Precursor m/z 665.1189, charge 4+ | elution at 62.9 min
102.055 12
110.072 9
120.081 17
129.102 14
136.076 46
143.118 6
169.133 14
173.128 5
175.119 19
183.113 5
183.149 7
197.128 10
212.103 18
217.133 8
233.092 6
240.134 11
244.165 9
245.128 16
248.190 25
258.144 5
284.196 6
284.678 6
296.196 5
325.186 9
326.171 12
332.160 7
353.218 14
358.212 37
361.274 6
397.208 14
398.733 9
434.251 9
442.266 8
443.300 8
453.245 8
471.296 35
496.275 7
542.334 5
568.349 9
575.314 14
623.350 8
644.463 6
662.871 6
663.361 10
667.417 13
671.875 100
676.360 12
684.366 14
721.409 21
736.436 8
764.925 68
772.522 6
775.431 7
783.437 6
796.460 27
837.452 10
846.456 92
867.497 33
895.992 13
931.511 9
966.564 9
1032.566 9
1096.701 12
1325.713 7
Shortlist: {"PFLLPVEAVYSVPGRGTVVTGTLER": "near certain, 99%"}
Formula: C122H197N31O35 | Error: -4.6 ppm | Share of listed intensity explained: 75% | Bond coverage: 17 of 24 | Protein: Elongation factor Tu, mitochondrial (TUFM, P49411) | Location: 260-284 | Protein's organism: Homo sapiens | Precursor neutral mass: 2656.446 Da
Labelled peaks:
671.88  y_13^2
846.46  y_16^2
764.93  y_15^2
136.08  Imm-Y
358.21  b_3
471.30  b_4
867.50  b_8
796.46  b_7
721.41  y_14^2
175.12  y_1
120.08  Imm-F
245.13  b_2
397.21  internal PVEA
575.31  y_5
169.13  internal PV-CO
667.42  b_6
895.99  y_17^2
326.17  internal PVE
676.36  y_6
102.06  Imm-E
240.13  internal GTV-H2O
663.36  y_13-NH3^2
197.13  internal PV
837.45  y_16-H2O^2
966.56  b_9
568.35  b_5
931.51  y_18^2
1032.57  y_10
217.13  a_2
443.30  a_4
623.35  y_12^2
775.43  y_7
1325.71  y_13-NH3
496.28  internal PVEAV
662.87  y_13-H2O^2
258.14  internal GTV

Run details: The sample comes from Homo sapiens. Conditions of this sample: material: T lymphocyte nuclei; silac mix: resting vs IL-2 stimulated 5 min. Digestion enzyme: trypsin. MS/MS fragmentation: HCD.